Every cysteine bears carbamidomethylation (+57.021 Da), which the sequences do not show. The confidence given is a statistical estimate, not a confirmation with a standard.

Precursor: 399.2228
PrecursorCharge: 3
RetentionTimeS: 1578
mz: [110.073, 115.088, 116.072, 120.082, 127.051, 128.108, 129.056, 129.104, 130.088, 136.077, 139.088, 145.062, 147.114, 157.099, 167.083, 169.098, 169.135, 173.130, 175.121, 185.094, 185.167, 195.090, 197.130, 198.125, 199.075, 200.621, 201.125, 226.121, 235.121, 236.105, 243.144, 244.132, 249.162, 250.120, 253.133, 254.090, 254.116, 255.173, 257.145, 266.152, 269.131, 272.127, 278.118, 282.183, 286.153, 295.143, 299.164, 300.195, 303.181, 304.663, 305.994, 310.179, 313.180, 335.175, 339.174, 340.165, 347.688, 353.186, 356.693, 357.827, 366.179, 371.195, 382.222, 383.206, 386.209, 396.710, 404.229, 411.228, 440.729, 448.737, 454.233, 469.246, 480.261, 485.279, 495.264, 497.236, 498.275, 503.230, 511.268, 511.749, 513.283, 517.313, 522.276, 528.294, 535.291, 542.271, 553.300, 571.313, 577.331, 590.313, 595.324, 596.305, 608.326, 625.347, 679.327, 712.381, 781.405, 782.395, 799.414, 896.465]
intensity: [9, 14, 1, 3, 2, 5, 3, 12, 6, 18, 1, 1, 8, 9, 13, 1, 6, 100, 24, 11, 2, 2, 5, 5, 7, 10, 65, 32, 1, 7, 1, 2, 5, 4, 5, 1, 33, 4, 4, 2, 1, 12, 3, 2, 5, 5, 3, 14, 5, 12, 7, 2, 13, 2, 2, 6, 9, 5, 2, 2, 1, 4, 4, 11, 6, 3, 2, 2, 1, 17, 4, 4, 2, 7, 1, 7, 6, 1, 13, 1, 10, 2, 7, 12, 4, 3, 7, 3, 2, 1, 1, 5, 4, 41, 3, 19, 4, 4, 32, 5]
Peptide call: SIVPSSPQPQR [near certain, 99%]
Molecular formula: C51H86N16O17; Calculated mass: 1194.6357 Da; Mass error: +9.1 ppm; Species: Homo sapiens; Measured neutral mass: 1194.647 Da; Order not fixed by the main ion series: S1-I2
Explained peaks: 157.099 = PS-CO internal, 167.083 = PS-H2O internal, 169.135 = VP-CO internal, 173.130 = a2, 175.121 = y1, 185.094 = PS internal, 197.130 = VP internal, 198.125 = PQ-CO internal, 200.621 = y3²⁺, 201.125 = b2, 226.121 = PQ internal, 254.116 = PSS-H2O internal, 272.127 = PSS internal, 282.183 = b3-H2O, 286.153 = y2-NH3, 300.195 = b3, 303.181 = y2, 304.663 = y5-NH3²⁺, 313.180 = y5²⁺, 347.688 = y6-H2O²⁺, 356.693 = y6²⁺, 371.195 = VPSS internal, 382.222 = y3-H2O, 383.206 = y3-NH3, 448.737 = y8²⁺, 498.275 = y9²⁺, 511.268 = y4-NH3, 528.294 = y4, 553.300 = b6-H2O, 571.313 = b6, 608.326 = y5-NH3, 625.347 = y5, 712.381 = y6, 781.405 = y7-H2O, 799.414 = y7, 896.465 = y8

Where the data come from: The sample was sourced from Homo sapiens. Enzyme: trypsin. Ions fragmented via HCD.